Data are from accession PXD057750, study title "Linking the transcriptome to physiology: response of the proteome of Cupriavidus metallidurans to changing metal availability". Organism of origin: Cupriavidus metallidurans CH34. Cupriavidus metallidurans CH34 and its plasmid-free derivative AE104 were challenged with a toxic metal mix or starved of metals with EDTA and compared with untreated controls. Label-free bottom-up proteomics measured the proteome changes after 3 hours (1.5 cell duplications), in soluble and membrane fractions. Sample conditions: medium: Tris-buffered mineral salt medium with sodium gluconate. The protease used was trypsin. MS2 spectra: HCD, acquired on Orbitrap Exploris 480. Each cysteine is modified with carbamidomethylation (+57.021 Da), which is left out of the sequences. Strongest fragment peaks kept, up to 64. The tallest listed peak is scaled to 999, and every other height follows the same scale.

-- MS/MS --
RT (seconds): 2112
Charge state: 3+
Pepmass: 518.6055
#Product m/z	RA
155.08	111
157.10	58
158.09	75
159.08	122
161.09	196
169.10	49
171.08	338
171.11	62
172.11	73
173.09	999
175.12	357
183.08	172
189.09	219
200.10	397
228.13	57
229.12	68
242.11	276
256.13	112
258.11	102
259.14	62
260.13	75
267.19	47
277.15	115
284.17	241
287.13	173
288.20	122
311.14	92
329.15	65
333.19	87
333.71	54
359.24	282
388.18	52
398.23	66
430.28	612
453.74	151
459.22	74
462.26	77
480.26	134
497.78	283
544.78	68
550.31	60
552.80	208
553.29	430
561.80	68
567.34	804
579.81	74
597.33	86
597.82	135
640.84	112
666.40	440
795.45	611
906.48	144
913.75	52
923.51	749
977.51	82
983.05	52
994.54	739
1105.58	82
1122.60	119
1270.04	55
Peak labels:
* 175.12 = y1 +R
* 288.20 = y2 +L
* 359.24 = y3 +A
* 430.28 = y4 +A
* 567.34 = y5 +H
* 284.17 = y5++
* 666.40 = y6 +V
* 333.71 = y6++
* 795.45 = y7 +E
* 398.23 = y7++
* 923.51 = y8 +Q
* 462.26 = y8++
* 994.54 = y9 +A
* 497.78 = y9++
* 1122.60 = y10 +Q
* 561.80 = y10++
* 597.33 = y11++ +A
* 640.84 = y12++ +S
* 173.09 = b2 +TA
* 158.09 = y1-NH3
* 550.31 = y5-NH3
* 906.48 = y8-NH3
* 453.74 = y8-NH3++
* 977.51 = y9-NH3
* 1105.58 = y10-NH3
* 552.80 = y10-H2O++
* 553.29 = y10-NH3++
* 155.08 = b2-H2O
* 256.13 = b3-H2O
* 159.08 = int(SA)
* 161.09 = int(TS-CO)
* 171.08 = int(TS-H2O)
* 172.11 = int(AQ-CO)
* 189.09 = int(TS)
* 200.10 = int(AQ)
* 229.12 = int(EV)
* 242.11 = int(ATS-H2O)
* 258.11 = int(QE)
* 260.13 = int(ATS)
* 287.13 = int(SAQ)
* 311.14 = int(AQE-H2O)
* 329.15 = int(AQE)
* 388.18 = int(TSAQ)
Peptide call: TATSAQAQEVHAALR [0.99]
Elemental formula: C64H108N22O23; Calculated mass: 1552.7958 Da; Explained intensity: 89%; Organism: Cupriavidus metallidurans